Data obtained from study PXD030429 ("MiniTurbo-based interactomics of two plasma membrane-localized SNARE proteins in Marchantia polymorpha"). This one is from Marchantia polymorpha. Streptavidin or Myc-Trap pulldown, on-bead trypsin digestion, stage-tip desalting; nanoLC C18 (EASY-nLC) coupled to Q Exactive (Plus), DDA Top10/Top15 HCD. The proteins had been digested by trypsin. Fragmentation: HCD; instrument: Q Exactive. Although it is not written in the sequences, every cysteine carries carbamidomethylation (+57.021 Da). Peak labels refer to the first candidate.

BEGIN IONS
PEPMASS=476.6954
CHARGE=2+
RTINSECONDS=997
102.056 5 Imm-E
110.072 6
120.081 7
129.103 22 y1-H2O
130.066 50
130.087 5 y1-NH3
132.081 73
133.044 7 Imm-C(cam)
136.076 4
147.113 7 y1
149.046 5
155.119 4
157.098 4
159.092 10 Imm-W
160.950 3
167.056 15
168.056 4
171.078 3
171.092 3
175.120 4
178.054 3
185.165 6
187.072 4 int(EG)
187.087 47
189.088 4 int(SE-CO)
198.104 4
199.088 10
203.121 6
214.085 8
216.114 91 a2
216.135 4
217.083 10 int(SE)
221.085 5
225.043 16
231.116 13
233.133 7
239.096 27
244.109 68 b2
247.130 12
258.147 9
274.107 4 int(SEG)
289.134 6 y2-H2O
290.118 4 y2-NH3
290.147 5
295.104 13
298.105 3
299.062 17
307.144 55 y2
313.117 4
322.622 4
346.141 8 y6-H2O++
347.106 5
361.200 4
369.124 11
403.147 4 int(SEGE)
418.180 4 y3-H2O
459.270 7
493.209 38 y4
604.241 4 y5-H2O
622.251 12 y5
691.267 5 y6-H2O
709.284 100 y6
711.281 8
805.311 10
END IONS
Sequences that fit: {"GWSEGECK": "99%"}
Chemical formula: C39H57N11O15S
Error: +0.6 ppm
Cleavages seen: 5 of 7
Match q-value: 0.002
Observed mass: 951.376 Da